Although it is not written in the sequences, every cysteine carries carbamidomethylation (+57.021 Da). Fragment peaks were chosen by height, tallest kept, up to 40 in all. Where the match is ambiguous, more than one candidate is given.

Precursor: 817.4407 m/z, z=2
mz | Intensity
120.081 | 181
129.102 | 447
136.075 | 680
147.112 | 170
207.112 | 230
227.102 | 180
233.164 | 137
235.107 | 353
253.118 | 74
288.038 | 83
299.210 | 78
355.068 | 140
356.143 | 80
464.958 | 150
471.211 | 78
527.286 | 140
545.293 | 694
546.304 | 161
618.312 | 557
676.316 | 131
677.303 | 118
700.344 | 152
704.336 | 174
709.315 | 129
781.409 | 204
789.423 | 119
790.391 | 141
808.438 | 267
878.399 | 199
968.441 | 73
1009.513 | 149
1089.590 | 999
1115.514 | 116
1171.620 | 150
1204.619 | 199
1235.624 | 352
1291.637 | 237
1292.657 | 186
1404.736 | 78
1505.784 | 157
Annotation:
| m/z | ion |
|---|---|
| 147.112 | y1 +K |
| 1089.590 | y10 |
| 1204.619 | y11 +D |
| 1404.736 | y13 +IS |
| 1505.784 | y14 +T |
| 545.293 | b5 |
| 129.102 | y1-H2O |
| 527.286 | b5-H2O |
| 808.438 | p-H2O 2+ |
| 120.081 | imm. F |
ID: KTISDPEGFLQASLK, fairly confident, 90%
Theoretical neutral mass: 1632.8723 Da
Precursor mass error: -3.3 ppm
Explained intensity: 37%
Bonds covered: 5 of 14
Observed mass: 1632.867 Da
Order not fixed by the main ion series: I3-S4, P6-L14

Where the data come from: In terms of species, the sample is from Homo sapiens. Protease used: trypsin. Ions fragmented via HCD.